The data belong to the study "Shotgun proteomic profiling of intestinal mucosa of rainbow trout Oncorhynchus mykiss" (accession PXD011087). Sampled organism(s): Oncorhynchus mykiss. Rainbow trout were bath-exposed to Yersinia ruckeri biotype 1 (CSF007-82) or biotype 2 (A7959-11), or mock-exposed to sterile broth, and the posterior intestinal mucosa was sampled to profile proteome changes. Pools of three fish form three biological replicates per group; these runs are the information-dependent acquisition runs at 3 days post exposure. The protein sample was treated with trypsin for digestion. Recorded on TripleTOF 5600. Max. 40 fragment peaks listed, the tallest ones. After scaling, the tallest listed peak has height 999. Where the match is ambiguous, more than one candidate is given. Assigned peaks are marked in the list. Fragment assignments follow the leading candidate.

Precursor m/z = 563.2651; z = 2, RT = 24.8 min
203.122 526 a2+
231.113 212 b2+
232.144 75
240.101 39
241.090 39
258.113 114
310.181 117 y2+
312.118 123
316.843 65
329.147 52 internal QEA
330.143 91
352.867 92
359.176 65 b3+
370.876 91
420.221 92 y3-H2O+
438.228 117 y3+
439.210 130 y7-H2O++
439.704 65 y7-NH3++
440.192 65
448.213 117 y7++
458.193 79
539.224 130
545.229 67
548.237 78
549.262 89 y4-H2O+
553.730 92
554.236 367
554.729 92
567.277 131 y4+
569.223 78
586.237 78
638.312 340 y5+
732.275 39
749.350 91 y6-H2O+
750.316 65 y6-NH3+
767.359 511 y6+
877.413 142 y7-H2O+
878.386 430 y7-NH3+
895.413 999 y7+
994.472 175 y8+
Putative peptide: MVQEAEQYK, probability 99%
Mods: none | Calculated mass: 1124.5172 Da | Precursor mass error: -1.4 ppm | Cleavages seen: 7 of 8 | Measured neutral mass: 1124.516 Da | Stretches of unproven order: Y8-K9